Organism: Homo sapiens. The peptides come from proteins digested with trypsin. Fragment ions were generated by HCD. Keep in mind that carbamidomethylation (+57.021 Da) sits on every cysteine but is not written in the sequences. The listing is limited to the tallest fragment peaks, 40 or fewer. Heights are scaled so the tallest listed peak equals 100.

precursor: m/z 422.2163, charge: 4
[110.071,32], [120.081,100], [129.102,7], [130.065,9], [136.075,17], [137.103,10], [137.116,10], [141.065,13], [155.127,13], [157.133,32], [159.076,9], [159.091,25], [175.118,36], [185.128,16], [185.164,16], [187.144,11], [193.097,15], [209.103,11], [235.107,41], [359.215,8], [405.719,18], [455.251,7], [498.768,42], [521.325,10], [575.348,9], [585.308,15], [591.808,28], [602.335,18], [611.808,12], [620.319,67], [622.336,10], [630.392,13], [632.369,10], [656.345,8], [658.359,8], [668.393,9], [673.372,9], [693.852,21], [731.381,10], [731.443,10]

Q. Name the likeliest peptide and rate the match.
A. IADFGWSVHAPSSRR
Probability: 99%

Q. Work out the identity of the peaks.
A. 120.08 (imm. F); 620.32 (y11++); 498.77 (y9++); 175.12 (y1); 157.13 (a2); 110.07 (imm. H); 591.81 (y10++); 159.09 (imm. W); 693.85 (y12++); 602.34 (y5); 405.72 (y7++); 185.13 (b2); 585.31 (y5-NH3); 611.81 (y11-NH3++); 209.10 (int. HA); 673.37 (y6); 656.35 (y6-NH3); 455.25 (y8++)

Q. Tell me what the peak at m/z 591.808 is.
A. m/z 591.808 corresponds to y10++, i.e. the last 10 residues (WSVHAPSSRR), charge 2+.

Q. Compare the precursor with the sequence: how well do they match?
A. The calculated m/z comes out at 422.2181, for an error of -4.3 ppm.

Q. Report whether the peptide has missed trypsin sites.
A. 1 altogether: after R14.